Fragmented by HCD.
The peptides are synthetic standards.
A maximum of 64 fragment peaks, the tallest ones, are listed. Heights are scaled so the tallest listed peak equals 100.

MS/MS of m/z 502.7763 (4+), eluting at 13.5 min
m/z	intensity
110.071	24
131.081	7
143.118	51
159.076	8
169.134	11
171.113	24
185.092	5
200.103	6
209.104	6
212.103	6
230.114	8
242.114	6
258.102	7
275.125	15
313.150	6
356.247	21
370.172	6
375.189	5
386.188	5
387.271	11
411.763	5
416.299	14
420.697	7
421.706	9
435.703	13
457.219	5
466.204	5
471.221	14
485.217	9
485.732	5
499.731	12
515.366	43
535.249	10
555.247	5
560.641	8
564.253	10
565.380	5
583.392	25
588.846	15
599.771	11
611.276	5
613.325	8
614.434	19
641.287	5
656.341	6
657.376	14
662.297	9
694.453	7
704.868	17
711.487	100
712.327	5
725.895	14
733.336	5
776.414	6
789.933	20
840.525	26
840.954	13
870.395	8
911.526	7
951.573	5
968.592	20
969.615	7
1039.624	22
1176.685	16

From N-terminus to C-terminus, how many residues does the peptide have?
Number of residues: 19.

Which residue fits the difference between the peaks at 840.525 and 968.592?
Here the gap is 128.067, a match for glutamine (Q) with its residue mass of 128.059.

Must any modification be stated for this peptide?
No.

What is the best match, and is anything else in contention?
VAGTTGAHHHAQEPVVIRK
How sure: near certain

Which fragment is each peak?
711.487 y6, 143.118 a2, 515.366 y4, 840.525 y7, 171.113 b2, 110.071 imm. H, 1039.624 y9, 356.247 y6++, 789.933 y14++, 968.592 y8, 614.434 y5, 1176.685 y10, 588.846 y10++, 275.125 internal-HH, 657.376 y11++, 416.299 y3, 159.076 internal-GT, 560.641 y15+++, 613.325 y17+++, 230.114 internal-AGT, 131.081 internal-GT-CO, 200.103 internal-AQ, 212.103 internal-AGT-H2O, 209.104 internal-AH, 565.380 internal-PVVIR, 411.763 y7-H2O++, 466.204 internal-HAQE

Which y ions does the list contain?
y3, y4, y5, y6, y7, y8, y9, y10, y11, y14, y15 and y17.

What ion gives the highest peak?
It is y6 at m/z 711.487: the last 6 residues (PVVIRK), charge 1+.

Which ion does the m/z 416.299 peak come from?
The ion observed at m/z 416.299 is y3. It represents the last 3 residues (IRK), charge 1+.

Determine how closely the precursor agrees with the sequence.
Calculated m/z 502.7763 implies an error of -0.1 ppm.